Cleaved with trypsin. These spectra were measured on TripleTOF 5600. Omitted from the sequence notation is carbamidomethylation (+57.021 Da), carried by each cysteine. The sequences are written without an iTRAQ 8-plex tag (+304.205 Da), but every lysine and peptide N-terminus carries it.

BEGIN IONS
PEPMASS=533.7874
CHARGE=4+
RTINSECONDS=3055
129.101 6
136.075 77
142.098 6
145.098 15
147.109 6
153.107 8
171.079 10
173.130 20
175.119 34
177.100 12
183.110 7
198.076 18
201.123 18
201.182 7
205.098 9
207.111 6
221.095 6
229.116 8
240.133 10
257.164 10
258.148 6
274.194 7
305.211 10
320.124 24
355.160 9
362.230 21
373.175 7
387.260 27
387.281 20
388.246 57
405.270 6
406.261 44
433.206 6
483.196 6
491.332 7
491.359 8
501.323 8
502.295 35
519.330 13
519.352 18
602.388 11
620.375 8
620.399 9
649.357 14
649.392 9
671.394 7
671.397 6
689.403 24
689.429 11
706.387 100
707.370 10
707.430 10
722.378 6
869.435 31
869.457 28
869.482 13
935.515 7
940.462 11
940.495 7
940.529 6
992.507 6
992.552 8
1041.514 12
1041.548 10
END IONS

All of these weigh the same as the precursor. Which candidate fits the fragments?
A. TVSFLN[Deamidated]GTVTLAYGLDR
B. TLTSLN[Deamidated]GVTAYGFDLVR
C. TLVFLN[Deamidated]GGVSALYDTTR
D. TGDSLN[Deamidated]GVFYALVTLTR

Option B. The number of matched b and y ions is 2 for A, 15 for B, 3 for C and 4 for D.

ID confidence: good, 85%
Lower-ranked matches: TLTSLNGVTAYGFDLVR at M+1: speculative, 10%
Peaks accounted for (best match): 175.119 (y1); 274.194 (y2); 387.281 (y3); 502.295 (y4); 649.357 (y5); 706.387 (y6); 869.457 (y7); 940.495 (y8); 1041.548 (y9); 406.261 (b1); 519.352 (b2); 620.399 (b3); 707.430 (b4); 935.515 (b6); 992.552 (b7); 257.164 (y2-NH3); 501.323 (b2-H2O); 602.388 (b3-H2O); 689.403 (b4-H2O); 491.359 (a2); 173.130 (int SL-CO); 177.100 (int GF-CO); 183.110 (int SL-H2O); 201.123 (int SL); 205.098 (int GF); 221.095 (int YG); 229.116 (int LN[Deamidated]); 240.133 (int GVT-H2O); 258.148 (int GVT); 320.124 (int GFD); 373.175 (int SLN[Deamidated]G); 433.206 (int GFDL); 483.196 (int YGFD); 136.075 (immonium Y); 305.211 (tag ion)